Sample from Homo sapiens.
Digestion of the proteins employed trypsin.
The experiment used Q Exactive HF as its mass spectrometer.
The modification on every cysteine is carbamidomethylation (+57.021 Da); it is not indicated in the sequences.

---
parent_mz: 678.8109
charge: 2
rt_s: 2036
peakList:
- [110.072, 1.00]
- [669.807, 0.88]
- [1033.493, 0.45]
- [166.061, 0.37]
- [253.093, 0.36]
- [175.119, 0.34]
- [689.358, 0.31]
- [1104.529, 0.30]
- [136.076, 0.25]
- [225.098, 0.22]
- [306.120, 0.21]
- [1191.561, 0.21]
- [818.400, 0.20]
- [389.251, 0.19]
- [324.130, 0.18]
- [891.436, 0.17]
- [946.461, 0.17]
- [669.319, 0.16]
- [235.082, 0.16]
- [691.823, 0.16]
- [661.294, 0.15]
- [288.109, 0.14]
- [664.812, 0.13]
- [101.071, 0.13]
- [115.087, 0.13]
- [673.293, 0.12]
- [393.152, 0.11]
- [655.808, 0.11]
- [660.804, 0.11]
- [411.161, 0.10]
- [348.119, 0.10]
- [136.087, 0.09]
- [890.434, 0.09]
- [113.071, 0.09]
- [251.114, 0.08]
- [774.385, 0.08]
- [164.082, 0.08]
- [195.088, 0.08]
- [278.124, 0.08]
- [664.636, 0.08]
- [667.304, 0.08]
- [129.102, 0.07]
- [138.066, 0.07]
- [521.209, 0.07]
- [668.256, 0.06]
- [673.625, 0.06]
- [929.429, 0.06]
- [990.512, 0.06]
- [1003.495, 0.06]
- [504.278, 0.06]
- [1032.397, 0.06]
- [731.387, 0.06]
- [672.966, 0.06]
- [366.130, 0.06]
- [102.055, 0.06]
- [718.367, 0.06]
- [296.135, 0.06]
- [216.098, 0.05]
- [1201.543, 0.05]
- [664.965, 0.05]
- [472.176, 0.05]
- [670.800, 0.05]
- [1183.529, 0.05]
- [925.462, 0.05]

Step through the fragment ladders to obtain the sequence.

The precursor at m/z 678.8109, charge 2+, has a neutral mass of 1355.607 Da.

The y series is read from the C-terminus and starts from water plus a proton (19.018):
y1 175.119: +156.101 = R
y3 389.251: +214.132 = possibly L/I + T
y4 504.278: +115.027 = D
y6 689.358: +185.080 = possibly A + N, or G + Q
y7 818.400: +129.042 = E
y8 946.461: +128.061 = Q
y9 1033.493: +87.032 = S
y10 1104.529: +71.036 = A
y11 1191.561: +87.032 = S
From the last y ion to the whole peptide (MH+): 165.05 = H with the terminal +27.99

Starting from a proton (1.007), the b series reads from the N-terminus:
b1 166.061: +165.054 = H with the terminal +27.99
b2 253.093: +87.032 = S
b3 324.130: +71.037 = A
b4 411.161: +87.031 = S

Partial sequence: (+27.99)-HSASQE(185.080 Da)D(214.132 Da)R.

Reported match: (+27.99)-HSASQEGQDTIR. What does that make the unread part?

GQ weighs 185.080, for the gap of 185.080.
TI weighs 214.132, for the gap of 214.132.
Whole peptide: calculated 1355.607 Da, measured 1355.607.

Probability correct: 90%
Assignments: 101.071 Imm-Q; 102.055 Imm-E; 110.072 Imm-H; 138.066 a1+; 166.061 b1+; 175.119 y1+; 216.098 SQ internal; 225.098 a2+; 235.082 b2-H2O+; 253.093 b2+; 296.135 a3+; 306.120 b3-H2O+; 324.130 b3+; 389.251 y3+; 393.152 b4-H2O+; 411.161 b4+; 504.278 y4+; 521.209 b5-H2O+; 669.807 p-H2O++; 689.358 y6+; 818.400 y7+; 929.429 y8-NH3+; 946.461 y8+; 1033.493 y9+; 1104.529 y10+; 1191.561 y11+